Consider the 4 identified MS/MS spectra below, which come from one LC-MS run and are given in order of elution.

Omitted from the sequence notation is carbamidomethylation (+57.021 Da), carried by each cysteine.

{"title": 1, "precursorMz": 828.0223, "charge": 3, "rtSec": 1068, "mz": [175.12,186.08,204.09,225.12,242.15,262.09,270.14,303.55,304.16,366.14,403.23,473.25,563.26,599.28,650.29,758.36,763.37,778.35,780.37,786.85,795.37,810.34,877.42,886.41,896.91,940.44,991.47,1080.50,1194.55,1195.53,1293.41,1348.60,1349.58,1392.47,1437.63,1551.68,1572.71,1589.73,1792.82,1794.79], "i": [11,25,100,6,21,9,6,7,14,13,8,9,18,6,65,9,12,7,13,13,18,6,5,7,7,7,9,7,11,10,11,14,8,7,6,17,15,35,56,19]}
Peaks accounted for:
mz,ion
175.12,y1
186.08,ox HexNAc-H2O
204.09,ox HexNAc
225.12,b2-NH3
242.15,b2
304.16,y2
366.14,ox HexHexNAc
403.23,y3
563.26,y4
599.28,b5
650.29,y5
763.37,y6
795.37,Y0++
810.34,b7-NH3
877.42,y7
896.91,Y1++
940.44,b8
991.47,y8
1348.60,y11
1589.73,Y0
1792.82,Y1
First choice: LQNNENN[+892.3172]ISCVER (confidence 0.90)

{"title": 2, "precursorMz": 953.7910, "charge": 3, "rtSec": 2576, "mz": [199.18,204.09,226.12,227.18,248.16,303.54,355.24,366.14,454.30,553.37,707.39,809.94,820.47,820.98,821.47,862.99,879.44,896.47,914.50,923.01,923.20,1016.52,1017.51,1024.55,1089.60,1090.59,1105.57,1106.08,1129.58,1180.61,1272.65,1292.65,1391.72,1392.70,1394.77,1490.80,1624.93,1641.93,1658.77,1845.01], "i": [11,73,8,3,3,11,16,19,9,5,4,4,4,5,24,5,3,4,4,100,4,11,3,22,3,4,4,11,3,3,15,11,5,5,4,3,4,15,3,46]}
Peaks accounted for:
mz,ion
199.18,a2
204.09,ox HexNAc
227.18,b2
248.16,y2
355.24,b3
366.14,ox HexHexNAc
454.30,b4
553.37,b5
821.47,Y0++
923.01,Y1++
1024.55,Y2++
1105.57,Y3++
1394.77,b12
1641.93,Y0
1845.01,Y1
First choice: LLQVVYLHSNN[+1216.4229]ITK at M+1 (confidence 0.90)

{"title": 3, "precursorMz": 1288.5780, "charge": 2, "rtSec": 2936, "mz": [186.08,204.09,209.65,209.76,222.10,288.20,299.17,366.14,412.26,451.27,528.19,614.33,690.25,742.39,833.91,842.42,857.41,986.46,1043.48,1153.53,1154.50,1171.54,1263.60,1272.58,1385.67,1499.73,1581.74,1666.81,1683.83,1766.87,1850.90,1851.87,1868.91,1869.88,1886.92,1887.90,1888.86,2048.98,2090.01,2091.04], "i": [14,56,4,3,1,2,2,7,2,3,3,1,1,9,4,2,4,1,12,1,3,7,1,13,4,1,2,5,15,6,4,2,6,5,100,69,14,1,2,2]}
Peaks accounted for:
mz,ion
186.08,ox HexNAc-H2O
204.09,ox HexNAc
288.20,y2
299.17,b3
366.14,ox HexHexNAc
412.26,b4
451.27,y3
528.19,ox Hex2HexNAc
614.33,y4
742.39,y5
842.42,Y0++
857.41,y6
986.46,y7
1043.48,y8
1153.53,y9-H2O
1154.50,y9-NH3
1171.54,y9
1272.58,y10
1385.67,y11
1683.83,Y0
1886.92,Y1
2090.01,Y2
First choice: LAN[+892.3172]LTQGEDQYYLR (confidence 0.90)

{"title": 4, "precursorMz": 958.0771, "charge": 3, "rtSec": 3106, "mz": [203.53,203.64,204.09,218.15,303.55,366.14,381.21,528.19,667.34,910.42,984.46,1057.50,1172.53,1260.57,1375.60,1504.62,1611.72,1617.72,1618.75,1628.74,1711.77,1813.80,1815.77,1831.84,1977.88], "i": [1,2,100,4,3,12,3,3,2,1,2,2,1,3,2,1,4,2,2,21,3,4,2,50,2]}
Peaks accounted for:
mz,ion
204.09,ox HexNAc
218.15,y2
366.14,ox HexHexNAc
381.21,y3
528.19,ox Hex2HexNAc
667.34,y6
910.42,y8
1057.50,y9
1172.53,y10
1628.74,Y0
1831.84,Y1
1977.88,Y1+Fuc
First choice: VDLEDFEN[+1241.4545]NTAYAK at M+2 (confidence 0.90)

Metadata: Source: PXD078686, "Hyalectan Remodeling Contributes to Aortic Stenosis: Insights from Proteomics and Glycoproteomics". Species: Homo sapiens. Sample conditions: material: aortic valve leaflet; extract: 4 M guanidine hydrochloride extract (core matrisome), deglycosylated. The sample was digested using trypsin. For these measurements the instrument was Q Exactive HF and fragmentation was done by HCD.